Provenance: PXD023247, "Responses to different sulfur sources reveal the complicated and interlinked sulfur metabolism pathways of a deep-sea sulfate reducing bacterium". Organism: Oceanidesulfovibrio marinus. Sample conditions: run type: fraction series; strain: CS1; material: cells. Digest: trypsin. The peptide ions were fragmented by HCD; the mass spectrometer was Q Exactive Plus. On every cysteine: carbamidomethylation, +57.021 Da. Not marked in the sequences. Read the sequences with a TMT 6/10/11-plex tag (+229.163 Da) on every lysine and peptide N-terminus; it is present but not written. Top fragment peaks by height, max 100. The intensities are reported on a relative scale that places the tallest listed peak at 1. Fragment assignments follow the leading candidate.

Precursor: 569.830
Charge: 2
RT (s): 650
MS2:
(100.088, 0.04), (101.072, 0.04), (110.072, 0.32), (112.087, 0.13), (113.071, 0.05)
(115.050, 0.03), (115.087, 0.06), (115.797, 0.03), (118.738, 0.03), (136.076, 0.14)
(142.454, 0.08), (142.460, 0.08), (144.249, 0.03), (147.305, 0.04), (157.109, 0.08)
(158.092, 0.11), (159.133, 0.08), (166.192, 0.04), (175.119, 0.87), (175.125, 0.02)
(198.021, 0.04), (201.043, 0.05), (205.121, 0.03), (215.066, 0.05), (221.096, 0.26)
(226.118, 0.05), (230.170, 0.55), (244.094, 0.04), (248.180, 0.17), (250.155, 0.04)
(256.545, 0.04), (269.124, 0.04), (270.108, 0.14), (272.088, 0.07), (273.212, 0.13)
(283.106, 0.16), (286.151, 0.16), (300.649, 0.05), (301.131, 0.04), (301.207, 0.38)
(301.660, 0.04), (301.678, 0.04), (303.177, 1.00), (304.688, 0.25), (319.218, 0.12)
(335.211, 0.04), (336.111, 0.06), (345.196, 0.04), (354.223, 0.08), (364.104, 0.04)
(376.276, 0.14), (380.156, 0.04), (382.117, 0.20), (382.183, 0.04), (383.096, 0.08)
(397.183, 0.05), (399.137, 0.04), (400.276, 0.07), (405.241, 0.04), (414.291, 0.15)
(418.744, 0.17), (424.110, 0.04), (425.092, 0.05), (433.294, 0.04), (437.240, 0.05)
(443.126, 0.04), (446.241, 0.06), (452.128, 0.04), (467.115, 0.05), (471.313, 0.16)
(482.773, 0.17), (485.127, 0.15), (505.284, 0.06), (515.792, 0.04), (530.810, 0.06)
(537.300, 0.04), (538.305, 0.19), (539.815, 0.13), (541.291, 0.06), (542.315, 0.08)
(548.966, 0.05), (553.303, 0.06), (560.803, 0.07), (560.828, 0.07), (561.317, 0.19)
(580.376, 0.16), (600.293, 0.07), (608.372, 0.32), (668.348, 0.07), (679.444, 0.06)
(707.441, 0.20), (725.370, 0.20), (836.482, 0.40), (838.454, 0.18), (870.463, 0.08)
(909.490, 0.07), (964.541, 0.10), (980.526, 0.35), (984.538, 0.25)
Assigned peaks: 175.119 y1 +R, 303.177 y2 +Q, 668.348 y5 +HVE, 725.370 y6 +G, 838.454 y7 +L, 301.207 b1 +A, 414.291 b2 +L, 471.313 b3 +G, 608.372 b4 +H, 304.688 b4++, 707.441 b5 +V, 354.223 b5++, 836.482 b6 +E, 418.744 b6++, 964.541 b7 +Q, 482.773 b7++, 157.109 y1-H2O, 158.092 y1-NH3, 286.151 y2-NH3, 273.212 a1, 580.376 a4, 679.444 a5, 560.828 parent-H2O++, 561.317 parent-NH3++, 101.072 imm Q, 110.072 imm H, 112.087 imm R-NH3, 230.170 tag ion
Ranked matches:
  ALGHVEQR [near certain]
Calculated monoisotopic mass: 1137.6457 Da
Source protein: tRNA (guanine-N(1)-)-methyltransferase (trmD, A0ABX6NHV9)
Protein positions: 70-77
Taxon: Oceanidesulfovibrio marinus
Order taken from the database: none